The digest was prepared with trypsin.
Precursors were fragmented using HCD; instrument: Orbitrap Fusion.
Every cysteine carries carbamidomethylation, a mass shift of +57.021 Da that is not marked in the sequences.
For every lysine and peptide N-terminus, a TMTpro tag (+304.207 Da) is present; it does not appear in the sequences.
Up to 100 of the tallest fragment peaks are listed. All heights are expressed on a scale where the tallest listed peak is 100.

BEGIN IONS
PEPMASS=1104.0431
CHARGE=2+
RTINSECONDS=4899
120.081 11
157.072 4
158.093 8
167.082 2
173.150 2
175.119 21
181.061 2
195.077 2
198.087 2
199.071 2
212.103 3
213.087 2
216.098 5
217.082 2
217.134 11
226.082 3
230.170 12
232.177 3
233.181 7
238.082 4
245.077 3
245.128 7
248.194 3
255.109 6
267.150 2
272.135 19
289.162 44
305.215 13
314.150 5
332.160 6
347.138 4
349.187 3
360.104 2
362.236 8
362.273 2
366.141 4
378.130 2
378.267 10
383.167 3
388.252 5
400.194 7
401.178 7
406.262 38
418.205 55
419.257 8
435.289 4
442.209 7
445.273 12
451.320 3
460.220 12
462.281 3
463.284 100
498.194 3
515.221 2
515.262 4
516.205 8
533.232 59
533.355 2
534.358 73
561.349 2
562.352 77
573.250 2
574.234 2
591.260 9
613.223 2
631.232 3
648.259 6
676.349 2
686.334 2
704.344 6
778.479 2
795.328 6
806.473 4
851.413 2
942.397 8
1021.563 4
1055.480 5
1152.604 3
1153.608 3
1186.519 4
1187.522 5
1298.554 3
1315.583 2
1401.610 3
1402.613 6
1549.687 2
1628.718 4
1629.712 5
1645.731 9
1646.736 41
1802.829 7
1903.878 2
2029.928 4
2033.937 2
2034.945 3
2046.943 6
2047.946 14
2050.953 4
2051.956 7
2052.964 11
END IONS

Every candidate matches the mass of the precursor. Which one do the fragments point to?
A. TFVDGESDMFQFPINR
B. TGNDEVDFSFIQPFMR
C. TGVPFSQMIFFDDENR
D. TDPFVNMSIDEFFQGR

C
b and y ions matched to peaks: 3 for A, 3 for B, 17 for C and 2 for D.

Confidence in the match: almost certain
Assigned peaks: b(2) at 463.28; b(3) at 562.35; a(3) at 534.36; y(4) at 533.23; y(3) at 418.21; y(2) at 289.16; b(1) at 406.26; y(1) at 175.12; y(2)-NH3 at 272.14; tag ion at 305.22; b(2)-H2O at 445.27; PFSQ internal at 460.22; PF-CO internal at 217.13; immonium F at 120.08; a(1) at 378.27; PFSQM internal at 591.26; y(13) at 1645.73; y(7) at 942.40; y(1)-NH3 at 158.09; y(4)-NH3 at 516.21; y(3)-H2O at 400.19; PF internal at 245.13; y(3)-NH3 at 401.18; y(6) at 795.33; PFSQMI internal at 704.34; PFS internal at 332.16; y(11) 13C at 1402.61; y(5) at 648.26; y(8) at 1055.48; y(13)-NH3 13C at 1629.71; PFS-H2O internal at 314.15; SQ internal at 216.10; y(9) 13C at 1187.52; b(5) at 806.47; b(7) at 1021.56; y(13)-NH3 at 1628.72; y(9) at 1186.52; a(2) at 435.29; SQM internal at 347.14; y(11) at 1401.61; b(8) 13C at 1153.61; y(5)-NH3 at 631.23; DE internal at 245.08; b(8) at 1152.60; DE-CO internal at 217.08; FDD internal at 378.13; y(4)-H2O at 515.22; DDE internal at 360.10; a(5) at 778.48; SQ-H2O internal at 198.09